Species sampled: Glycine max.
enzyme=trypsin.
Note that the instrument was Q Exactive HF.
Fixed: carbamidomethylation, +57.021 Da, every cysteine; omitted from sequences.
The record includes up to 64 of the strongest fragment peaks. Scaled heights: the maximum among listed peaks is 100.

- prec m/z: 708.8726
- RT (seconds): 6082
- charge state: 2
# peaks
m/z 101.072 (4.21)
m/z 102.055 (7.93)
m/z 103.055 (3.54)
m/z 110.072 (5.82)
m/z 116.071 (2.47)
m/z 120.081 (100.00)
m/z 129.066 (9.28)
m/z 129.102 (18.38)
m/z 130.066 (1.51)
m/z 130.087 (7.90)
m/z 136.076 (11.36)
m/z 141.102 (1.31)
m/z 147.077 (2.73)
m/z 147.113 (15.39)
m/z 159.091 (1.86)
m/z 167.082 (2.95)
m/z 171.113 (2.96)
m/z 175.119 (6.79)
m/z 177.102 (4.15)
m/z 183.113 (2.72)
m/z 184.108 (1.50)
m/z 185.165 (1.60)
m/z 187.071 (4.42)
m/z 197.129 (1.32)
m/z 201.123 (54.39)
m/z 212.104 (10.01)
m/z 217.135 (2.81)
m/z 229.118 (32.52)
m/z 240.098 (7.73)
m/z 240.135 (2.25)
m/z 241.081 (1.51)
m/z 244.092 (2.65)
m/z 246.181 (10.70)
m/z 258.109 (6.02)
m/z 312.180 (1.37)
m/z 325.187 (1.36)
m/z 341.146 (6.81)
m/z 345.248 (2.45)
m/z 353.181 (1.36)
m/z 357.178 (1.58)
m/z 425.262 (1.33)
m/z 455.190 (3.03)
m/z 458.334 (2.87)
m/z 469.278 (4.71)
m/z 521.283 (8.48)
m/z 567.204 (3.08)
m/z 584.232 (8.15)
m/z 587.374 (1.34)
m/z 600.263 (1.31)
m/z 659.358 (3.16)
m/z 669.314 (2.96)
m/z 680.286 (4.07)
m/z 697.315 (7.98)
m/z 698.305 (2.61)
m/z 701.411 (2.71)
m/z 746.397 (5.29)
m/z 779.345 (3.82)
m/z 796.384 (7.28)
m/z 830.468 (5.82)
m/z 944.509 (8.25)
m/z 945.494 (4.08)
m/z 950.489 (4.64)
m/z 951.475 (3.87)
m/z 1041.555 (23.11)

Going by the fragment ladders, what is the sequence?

Neutral mass 1415.731 Da (precursor m/z 708.8726, 2+).

y ladder (C-terminus first), start = water + proton (19.018):
y1 147.113: +128.095 = K
y2 246.181: +99.068 = V
y3 345.248: +99.067 = V
y4 458.334: +113.086 = L/I
y5 587.374: +129.040 = E
y6 701.411: +114.037 = N
y7 830.468: +129.057 = E
y8 944.509: +114.041 = N
y9 1041.555: +97.046 = P
Delta mass, final y ion to intact peptide (MH+): 375.18 = an open gap

What the steps support is <375.18>PNENELVVK; they leave the rest open. Mass does not tell L from I, so L stands for either.

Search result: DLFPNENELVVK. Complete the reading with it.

375.18 Da is DLF, whose residues add up to 375.179.
Peptide mass: 1415.730 Da (calculated).

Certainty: near certain, 99%
Identified fragments:
147.113,y1
246.181,y2
345.248,y3
458.334,y4
587.374,y5
701.411,y6
830.468,y7
944.509,y8
1041.555,y9
521.283,y9^2
229.118,b2
129.102,y1-18
130.087,y1-17
698.305,b6-18
201.123,a2
184.108,int(PN-28)
212.104,int(PN)
244.092,int(NE)
341.146,int(PNE)
357.178,int(NEL)
455.190,int(PNEN)
584.232,int(PNENE)
697.315,int(PNENEL)
102.055,Imm-E
120.081,Imm-F